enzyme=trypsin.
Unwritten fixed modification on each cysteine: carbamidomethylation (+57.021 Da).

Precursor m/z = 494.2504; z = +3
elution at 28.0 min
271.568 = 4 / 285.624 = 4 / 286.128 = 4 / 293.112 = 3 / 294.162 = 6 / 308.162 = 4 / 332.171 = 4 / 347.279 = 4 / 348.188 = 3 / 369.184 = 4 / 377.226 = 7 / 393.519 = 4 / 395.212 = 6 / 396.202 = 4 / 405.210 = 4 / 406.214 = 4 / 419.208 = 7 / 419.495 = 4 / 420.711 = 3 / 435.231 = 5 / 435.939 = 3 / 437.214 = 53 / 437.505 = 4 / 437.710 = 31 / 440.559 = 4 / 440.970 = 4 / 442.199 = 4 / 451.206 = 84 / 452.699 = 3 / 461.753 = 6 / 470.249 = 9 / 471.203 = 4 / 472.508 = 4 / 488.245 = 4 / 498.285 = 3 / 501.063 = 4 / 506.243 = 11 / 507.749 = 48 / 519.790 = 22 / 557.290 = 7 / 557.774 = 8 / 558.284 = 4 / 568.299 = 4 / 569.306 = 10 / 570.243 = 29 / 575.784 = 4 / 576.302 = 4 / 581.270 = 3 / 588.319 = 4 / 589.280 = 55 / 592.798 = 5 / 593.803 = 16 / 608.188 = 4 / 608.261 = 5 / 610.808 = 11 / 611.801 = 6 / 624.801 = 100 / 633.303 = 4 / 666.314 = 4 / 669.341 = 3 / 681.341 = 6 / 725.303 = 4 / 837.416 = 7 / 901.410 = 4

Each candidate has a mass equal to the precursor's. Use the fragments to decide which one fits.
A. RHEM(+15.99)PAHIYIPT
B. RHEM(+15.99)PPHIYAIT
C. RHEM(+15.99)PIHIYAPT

B, sequence RHEM(+15.99)PPHIYAIT. Matching b and y ions: 4 for A, 9 for B and 4 for C.

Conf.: 0.99
Labelled peaks: 294.16 b2+, 570.24 b4+, 285.62 b4++, 901.41 b7+, 451.21 b7++, 507.75 b8++, 589.28 b9++, 624.80 b10++, 681.34 b11++, 506.24 b4-CH4SO+, 442.20 b7-H2O++, 395.21 a3+, 488.25 p-H2O+++, 332.17 PPH internal, 348.19 IYA internal